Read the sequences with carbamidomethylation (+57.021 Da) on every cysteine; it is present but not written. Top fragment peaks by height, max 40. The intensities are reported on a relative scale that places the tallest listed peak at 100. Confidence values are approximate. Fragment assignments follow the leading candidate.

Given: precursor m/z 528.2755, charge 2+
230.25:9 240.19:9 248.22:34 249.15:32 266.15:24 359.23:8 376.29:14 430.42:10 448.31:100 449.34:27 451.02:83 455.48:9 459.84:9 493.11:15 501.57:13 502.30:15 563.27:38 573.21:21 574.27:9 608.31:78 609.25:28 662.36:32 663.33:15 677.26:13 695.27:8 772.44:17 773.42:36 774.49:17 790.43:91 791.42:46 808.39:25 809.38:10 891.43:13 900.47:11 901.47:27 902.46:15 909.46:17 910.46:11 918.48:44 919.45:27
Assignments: y2 +TK at 248.22, y4 +SL at 448.31, y5 +D at 563.27, y6 +V at 662.36, y7 +Q at 790.43, y8 +Q at 918.48, y8++ at 459.84, b2 +HQ at 266.15, b4 +QV at 493.11, b5 +D at 608.31, b6 +S at 695.27, b7 +L at 808.39, b8 +T at 909.46, y2-H2O at 230.25, y7-H2O at 772.44, y7-NH3 at 773.42, y8-H2O at 900.47, y8-NH3 at 901.47, b6-H2O at 677.26, b8-H2O at 891.43, y4 isotope at 449.34, b5 isotope at 609.25, y6 isotope at 663.33, y7-NH3 isotope at 774.49, y7 isotope at 791.42, b7 isotope at 809.38, y8-NH3 isotope at 902.46, b8 isotope at 910.46, y8 isotope at 919.45
Best candidate: HQQVDSLTK - near certain, 99%
Modifications: none
Elemental formula: C44H74N14O16
Cleavages seen: 8 of 8
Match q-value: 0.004
Organism: Pseudomonas putida
Observed mass: 1054.536 Da
Termini: one end was not made by the enzyme

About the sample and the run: Derived from Pseudomonas putida KT2440. Experimental condition: strain: KT2440; material: soluble cell lysate, Ni-Sepharose eluate; treatment: His6-PhaF bait pull-down; medium: M63 nitrogen-limited minimal medium with 15 mM sodium octanoate; time: 24 hours; extract: Ni-Sepharose affinity elution. The protein sample was treated with trypsin for digestion. Spectra were recorded on LTQ Orbitrap Velos using CID fragmentation. The fragment scans are low resolution (about ±0.5 m/z).